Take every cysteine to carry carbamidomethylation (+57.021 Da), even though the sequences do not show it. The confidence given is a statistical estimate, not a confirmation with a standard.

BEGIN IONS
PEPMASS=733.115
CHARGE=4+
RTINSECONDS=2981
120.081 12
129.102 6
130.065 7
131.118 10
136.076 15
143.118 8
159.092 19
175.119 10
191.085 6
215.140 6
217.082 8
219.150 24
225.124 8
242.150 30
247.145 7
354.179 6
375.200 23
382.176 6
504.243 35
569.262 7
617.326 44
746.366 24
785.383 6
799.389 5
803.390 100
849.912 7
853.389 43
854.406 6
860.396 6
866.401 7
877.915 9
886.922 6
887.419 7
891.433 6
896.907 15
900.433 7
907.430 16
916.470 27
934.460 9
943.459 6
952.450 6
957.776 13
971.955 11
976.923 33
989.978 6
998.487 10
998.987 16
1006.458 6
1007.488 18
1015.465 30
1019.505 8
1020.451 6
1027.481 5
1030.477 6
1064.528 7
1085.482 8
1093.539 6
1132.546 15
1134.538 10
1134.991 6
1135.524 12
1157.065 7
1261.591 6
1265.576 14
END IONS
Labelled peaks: 175.119 y1 +R, 375.200 y3 +AE, 504.243 y4 +E, 617.326 y5 +L, 746.366 y6 +E, 803.390 y7 +G, 916.470 y8 +L, 1132.546 y10 +SE, 1261.591 y11 +E, 242.150 b2 +LQ, 1007.488 b18(2+), 1157.065 b21(2+) +LGE, 785.383 y7-H2O, 225.124 b2-NH3, 934.460 b17-NH3(2+), 998.487 b18-H2O(2+), 998.987 b18-NH3(2+), 215.140 int. TL, 217.082 int. ES
Ranking: {"LQQSLESSSHKTQTLESELGELEAER": "strong"}
Molecular formula: C121H201N35O49; Matched intensity: 46%; Bonds covered: 10 of 25; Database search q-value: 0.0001; From protein: Protein Daple (CCDC88C, Q9P219); Protein positions: 771-796; Observed mass: 2928.431 Da; Order not shown by the fragments: L1-Q2, Q3-L15, S17-E18, A24-E25

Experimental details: Sample organism: Homo sapiens. The sample: strain: HAP1; material: cells; genotype: ADO knockout, transfected with JUNB-FLAG plasmid; health: chronic myelogenous leukemia derived cell line; treatment: non-targeting control siRNA; dose: 25 nM siRNA; medium: IMDM; extract: JUNB-FLAG immunoprecipitation (Flag-Trap), Arg-C digest. Fragmentation was carried out by HCD, with Orbitrap Eclipse as the instrument.